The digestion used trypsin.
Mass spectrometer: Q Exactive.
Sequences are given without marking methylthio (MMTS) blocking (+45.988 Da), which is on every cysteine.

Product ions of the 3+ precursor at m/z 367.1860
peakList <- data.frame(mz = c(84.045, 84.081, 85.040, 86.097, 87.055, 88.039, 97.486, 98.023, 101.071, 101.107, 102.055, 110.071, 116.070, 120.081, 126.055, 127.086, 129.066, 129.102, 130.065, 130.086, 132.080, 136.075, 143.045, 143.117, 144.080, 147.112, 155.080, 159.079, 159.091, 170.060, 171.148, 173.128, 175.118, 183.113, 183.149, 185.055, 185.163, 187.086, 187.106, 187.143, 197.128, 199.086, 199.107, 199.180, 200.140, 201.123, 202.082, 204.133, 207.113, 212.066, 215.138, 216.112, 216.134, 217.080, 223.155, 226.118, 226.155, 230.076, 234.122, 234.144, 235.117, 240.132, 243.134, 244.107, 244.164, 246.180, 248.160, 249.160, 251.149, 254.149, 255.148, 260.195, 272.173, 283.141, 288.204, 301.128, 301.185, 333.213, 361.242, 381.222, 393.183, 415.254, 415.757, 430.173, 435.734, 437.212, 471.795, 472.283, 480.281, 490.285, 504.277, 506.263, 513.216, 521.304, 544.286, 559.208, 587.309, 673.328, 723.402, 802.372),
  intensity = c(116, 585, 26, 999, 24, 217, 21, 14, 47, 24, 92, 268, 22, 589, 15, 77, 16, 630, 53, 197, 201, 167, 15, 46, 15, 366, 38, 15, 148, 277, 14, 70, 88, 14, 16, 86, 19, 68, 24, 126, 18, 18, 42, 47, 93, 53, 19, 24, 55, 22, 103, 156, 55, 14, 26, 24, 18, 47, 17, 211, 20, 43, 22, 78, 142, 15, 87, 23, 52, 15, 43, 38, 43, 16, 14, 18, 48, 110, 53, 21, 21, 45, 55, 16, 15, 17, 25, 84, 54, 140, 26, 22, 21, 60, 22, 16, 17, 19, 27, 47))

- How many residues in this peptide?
  Its length is 9 residues.

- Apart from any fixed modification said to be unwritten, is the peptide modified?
  No reportable modification.

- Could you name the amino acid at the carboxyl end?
  It is lysine (K).

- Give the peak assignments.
  147.112 -> y(1) +K, 234.144 -> y(2) +S, 333.213 -> y(3) +V, 480.281 -> y(4) +F, 723.402 -> y(6) +DK, 435.734 -> y(7) 2+ +F, 230.076 -> b(2) +DN, 129.102 -> y(1)-H2O, 130.086 -> y(1)-NH3, 216.134 -> y(2)-H2O, 212.066 -> b(2)-H2O, 88.039 -> a(1), 202.082 -> a(2), 84.081 -> imm K-NH3, 87.055 -> imm N, 101.107 -> imm K, 120.081 -> imm F

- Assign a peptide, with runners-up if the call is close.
  DNFDKFVSK
Confidence in the match: confident

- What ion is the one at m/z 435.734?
  The signal at m/z 435.734 corresponds to y(7) 2+, namely the last 7 residues (FDKFVSK), charge 2+.